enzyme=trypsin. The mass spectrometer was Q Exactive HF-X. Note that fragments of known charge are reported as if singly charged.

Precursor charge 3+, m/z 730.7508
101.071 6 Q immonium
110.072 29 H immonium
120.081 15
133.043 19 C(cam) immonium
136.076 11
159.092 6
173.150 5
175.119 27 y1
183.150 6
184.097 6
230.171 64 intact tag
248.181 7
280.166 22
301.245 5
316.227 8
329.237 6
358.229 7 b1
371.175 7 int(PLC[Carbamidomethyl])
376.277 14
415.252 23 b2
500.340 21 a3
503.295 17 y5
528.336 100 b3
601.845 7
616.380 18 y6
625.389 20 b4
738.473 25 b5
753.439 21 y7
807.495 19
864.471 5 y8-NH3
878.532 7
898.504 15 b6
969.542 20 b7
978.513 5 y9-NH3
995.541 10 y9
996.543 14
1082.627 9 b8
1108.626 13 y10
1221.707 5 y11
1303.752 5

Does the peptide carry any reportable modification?
Yes, record a TMT 6/10/11-plex tag on the N-terminus and carbamidomethylation on C6.

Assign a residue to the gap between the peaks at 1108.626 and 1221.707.
The residue matching the gap of 113.081 is leucine or isoleucine (L/I), residue mass 113.084.

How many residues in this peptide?
Peptide length = 18 residues.

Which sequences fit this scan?
[TMT6plex]-QGIPLC[Carbamidomethyl]ALINQHLSGLAR [0.99]